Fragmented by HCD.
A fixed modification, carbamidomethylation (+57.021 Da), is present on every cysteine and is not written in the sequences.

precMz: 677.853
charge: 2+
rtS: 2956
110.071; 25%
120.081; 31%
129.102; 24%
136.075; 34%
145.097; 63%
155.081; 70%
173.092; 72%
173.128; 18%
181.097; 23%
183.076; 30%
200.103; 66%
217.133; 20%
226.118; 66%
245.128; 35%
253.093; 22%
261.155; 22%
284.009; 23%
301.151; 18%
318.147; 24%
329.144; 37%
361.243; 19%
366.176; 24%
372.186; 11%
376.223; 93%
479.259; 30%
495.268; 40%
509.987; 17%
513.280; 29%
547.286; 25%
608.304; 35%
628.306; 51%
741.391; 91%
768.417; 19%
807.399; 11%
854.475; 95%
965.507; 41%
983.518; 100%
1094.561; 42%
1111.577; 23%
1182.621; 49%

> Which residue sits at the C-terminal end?
L/I = leucine or isoleucine.

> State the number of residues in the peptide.
Its length is 12 residues.

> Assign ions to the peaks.
110.071 imm. H | 120.081 imm. F | 145.097 a2 | 155.081 b2-H2O | 173.092 b2 | 200.103 int AQ | 217.133 int PF-CO | 226.118 b3-H2O | 245.128 int PF | 253.093 int DH | 301.151 int TAQ | 329.144 int AQE | 366.176 int LDH | 372.186 b4 | 376.223 y3 | 479.259 int LLDH | 495.268 y4-H2O | 513.280 y4 | 547.286 y9-H2O++ | 628.306 y5 | 741.391 y6 | 854.475 y7 | 965.507 y8-H2O | 983.518 y8 | 1111.577 y9 | 1182.621 y10

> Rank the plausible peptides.
ATAQELLDHPFL 99%

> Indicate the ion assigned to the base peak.
The ion at m/z 983.518 is y8, corresponding to the last 8 residues (ELLDHPFL), charge 1+.

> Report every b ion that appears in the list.
b2 and b4.

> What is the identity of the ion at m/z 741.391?
Identity of m/z 741.391: y6 - the last 6 residues (LDHPFL), charge 1+.

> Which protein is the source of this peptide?
Serine/threonine-protein kinase PAK 6 (PAK6, Q9NQU5), residues 647 to 658.